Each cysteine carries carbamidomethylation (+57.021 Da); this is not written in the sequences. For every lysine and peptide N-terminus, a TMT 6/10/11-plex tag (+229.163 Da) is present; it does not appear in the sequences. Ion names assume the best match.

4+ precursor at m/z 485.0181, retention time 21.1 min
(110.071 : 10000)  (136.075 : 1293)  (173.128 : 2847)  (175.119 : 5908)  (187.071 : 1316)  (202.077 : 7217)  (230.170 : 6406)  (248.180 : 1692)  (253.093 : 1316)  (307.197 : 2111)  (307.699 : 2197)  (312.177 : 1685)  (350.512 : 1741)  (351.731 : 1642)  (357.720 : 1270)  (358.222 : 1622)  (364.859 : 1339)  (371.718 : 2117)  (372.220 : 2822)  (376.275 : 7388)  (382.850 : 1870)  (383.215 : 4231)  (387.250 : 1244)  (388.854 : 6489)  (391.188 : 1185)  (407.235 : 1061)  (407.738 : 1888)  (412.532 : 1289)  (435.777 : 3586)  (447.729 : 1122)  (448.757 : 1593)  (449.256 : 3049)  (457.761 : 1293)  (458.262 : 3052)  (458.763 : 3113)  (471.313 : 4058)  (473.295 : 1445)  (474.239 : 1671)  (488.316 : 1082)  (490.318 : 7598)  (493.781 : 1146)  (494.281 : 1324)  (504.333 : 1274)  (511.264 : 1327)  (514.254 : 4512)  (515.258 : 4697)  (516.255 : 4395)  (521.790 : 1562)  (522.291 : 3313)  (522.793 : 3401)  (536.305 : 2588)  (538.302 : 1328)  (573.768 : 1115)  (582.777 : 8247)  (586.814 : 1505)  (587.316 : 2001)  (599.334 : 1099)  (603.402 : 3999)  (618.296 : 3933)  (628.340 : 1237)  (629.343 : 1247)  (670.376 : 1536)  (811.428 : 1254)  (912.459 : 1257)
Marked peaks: {"y(1)": 376.275, "y(2)": 490.318, "y(3)": 603.402, "b(2)": 474.239, "b(6)": 912.459, "b(7) 3+": 350.512, "b(8) 2+": 582.777, "b(8) 3+": 388.854, "b(9) 2+": 618.296, "b(9) 3+": 412.532, "y(2)-NH3": 473.295, "b(5)-H2O 2+": 391.188, "b(6)-H2O 2+": 447.729, "b(7)-H2O 2+": 516.255, "b(8)-H2O 2+": 573.768, "imm H": 110.071, "tag ion": 230.170}
Possible identities:
1. EN[Deamidated]HTSLHDAVLNK (70%)
2. EN[Deamidated]HTSIHDAVLNK (30%)
I/L variants: identical fragment masses.

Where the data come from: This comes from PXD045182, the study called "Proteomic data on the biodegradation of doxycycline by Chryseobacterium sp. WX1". The sample is from Chryseobacterium sp. P567. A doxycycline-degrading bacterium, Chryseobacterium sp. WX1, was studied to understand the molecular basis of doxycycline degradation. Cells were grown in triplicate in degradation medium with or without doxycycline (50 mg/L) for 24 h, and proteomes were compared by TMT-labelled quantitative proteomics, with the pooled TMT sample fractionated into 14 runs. Recorded for this sample: strain: WX1; material: cells; time: 24 h; medium: doxycycline degradation medium. Digest: trypsin. The instrument in this experiment was Orbitrap Exploris 480; ions were fragmented by HCD.